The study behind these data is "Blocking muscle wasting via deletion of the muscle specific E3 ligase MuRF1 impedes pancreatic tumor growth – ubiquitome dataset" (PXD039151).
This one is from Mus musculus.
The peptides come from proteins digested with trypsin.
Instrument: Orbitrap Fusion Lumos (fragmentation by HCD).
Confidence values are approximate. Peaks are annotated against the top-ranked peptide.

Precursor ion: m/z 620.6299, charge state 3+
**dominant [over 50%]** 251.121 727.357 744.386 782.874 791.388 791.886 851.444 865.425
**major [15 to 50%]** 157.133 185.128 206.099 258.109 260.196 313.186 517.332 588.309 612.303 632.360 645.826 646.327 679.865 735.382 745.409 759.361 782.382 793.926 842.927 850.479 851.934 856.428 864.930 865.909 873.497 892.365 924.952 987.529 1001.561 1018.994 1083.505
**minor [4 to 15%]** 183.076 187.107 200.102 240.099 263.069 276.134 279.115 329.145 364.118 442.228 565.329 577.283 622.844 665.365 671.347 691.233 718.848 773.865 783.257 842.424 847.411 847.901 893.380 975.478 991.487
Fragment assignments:
mz,ion
665.365,y6
850.479,y8
987.529,y9
588.309,y11 2+
645.826,y12 2+
727.357,y13 2+
791.388,y14 2+
864.930,y15 2+
279.115,b2
718.848,y13-NH3 2+
782.382,y14-H2O 2+
782.874,y14-NH3 2+
251.121,a2
646.327,y12 2+ isotope
791.886,y14 2+ isotope
865.425,y15 2+ isotope
Suggested sequence: MFQYDSTHGKFNGTVK (almost certain)
Precursor error: +0.4 ppm
Matched intensity: 41%
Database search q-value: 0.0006
Precursor neutral mass: 1858.868 Da
Termini: one end was not made by the enzyme
Order not shown by the fragments: S6-T7, G9-K10, F11-K16